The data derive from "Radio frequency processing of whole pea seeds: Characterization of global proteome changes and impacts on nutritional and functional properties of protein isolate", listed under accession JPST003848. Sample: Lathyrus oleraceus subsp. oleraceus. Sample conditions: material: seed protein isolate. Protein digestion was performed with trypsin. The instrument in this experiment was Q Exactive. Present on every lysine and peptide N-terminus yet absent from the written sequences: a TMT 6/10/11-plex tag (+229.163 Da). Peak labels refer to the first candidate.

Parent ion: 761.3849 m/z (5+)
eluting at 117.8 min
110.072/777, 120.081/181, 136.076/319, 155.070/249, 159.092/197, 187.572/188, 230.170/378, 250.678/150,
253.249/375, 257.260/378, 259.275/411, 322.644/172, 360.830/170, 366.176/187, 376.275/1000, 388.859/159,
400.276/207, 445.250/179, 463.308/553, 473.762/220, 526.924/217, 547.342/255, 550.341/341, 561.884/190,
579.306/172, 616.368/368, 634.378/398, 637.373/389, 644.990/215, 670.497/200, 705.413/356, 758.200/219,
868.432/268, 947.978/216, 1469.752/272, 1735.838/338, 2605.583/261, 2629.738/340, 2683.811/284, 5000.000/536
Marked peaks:
376.275	y_1
463.308	y_2
550.341	y_3
637.373	y_4
400.276	b_2
547.342	b_3
634.378	b_4
705.413	b_5
1469.752	b_13
1735.838	b_15
868.432	b_15++
616.368	b_4-H2O
366.176	int HEV
110.072	imm H
120.081	imm F
136.076	imm Y
159.092	imm W
230.170	intact tag
Leading candidate: IGFSATTGAEYAAHEVLSWSFHSELSGTSSSK (probable)
Modifications: only the fixed ones
Molecular formula: C164[13C]8H258N40[15N]2O55
Monoisotopic mass: 3801.8892 Da
Share of listed intensity explained: 55%
Bond coverage: 10 of 31
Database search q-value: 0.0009
Stretches of unproven order: I1-G2, T6-A13, H14-E15, V16-T28